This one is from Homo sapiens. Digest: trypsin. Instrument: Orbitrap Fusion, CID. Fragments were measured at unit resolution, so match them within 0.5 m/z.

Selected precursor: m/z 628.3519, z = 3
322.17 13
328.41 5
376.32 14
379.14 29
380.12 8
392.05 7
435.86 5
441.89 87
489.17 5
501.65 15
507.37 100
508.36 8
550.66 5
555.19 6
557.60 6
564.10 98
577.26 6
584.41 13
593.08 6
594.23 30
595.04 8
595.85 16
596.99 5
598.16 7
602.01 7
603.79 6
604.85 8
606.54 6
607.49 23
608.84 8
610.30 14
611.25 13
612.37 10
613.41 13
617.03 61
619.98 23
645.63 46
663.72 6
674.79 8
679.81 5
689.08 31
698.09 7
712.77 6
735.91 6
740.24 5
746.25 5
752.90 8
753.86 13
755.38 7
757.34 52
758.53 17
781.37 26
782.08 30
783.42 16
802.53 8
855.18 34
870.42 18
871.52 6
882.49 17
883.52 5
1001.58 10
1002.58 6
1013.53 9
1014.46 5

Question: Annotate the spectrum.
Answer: 322.17 is y2, 379.14 is y3, 380.12 is y3 isotope, 435.86 is y7++, 441.89 is b6++, 489.17 is y4-H2O, 501.65 is y8++, 507.37 is b7++ or y4, 550.66 is y9++, 564.10 is b8++, 577.26 is y5-NH3, 584.41 is b3, 594.23 is y5, 595.04 is y5 isotope, 645.63 is b9++, 679.81 is b10-H2O++, 689.08 is b10++, 752.90 is b11++, 757.34 is y6, 758.53 is y6 isotope, 781.37 is b12++, 783.42 is b5, 855.18 is b13++, 870.42 is y7, 871.52 is y7 isotope, 882.49 is b6, 883.52 is b6 isotope, 1001.58 is y8, 1002.58 is y8 isotope, 1013.53 is b7, 1014.46 is b7 isotope

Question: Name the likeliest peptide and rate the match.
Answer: [+229.1629]-QLIAQVMLYSQGFR, 99%

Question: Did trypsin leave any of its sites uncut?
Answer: Missed cleavages: none.